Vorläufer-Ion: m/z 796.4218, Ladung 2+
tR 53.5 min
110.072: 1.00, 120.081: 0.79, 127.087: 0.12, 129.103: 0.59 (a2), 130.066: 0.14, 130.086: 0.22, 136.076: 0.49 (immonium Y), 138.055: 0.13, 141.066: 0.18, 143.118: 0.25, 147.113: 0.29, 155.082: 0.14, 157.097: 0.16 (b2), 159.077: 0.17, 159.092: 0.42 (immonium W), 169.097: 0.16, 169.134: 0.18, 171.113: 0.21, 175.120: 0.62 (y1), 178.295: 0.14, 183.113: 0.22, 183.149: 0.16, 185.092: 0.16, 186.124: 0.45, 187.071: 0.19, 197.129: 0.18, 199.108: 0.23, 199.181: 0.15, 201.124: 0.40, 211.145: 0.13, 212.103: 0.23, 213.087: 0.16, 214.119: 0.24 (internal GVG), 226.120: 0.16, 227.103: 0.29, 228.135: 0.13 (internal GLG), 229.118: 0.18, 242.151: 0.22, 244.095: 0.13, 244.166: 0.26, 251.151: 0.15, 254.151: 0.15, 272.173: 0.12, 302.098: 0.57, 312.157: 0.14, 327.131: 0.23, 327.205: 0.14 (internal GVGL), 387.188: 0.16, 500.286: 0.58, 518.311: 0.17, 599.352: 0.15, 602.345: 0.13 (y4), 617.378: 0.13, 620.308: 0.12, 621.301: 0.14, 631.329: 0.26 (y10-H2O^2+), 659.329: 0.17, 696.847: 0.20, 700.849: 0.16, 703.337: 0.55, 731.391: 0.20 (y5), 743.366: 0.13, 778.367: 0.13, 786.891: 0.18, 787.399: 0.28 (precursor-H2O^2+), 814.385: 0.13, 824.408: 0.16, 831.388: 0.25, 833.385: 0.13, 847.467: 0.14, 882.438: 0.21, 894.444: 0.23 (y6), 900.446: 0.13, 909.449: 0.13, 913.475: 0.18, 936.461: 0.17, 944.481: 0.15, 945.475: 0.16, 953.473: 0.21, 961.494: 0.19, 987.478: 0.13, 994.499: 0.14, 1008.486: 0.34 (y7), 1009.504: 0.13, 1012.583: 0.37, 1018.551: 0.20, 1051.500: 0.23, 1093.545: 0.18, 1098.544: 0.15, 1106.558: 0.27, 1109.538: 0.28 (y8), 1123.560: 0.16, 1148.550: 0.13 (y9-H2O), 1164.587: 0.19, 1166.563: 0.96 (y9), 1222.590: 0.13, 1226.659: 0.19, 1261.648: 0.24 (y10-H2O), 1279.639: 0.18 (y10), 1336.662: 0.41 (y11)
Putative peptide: VGVGLGTNYEQWLR, high
Molecular formula: C72H110N20O21; Calculated monoisotopic mass: 1590.8154 Da; Mass error: +8.5 ppm; Share of listed intensity explained: 27%; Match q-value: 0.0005; Measured neutral mass: 1590.829 Da; Stretches of unproven order: V1-G2, Q11-L13

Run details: Peptides were generated by digestion with trypsin. Fragmentation by HCD; spectra measured on Orbitrap Fusion Lumos.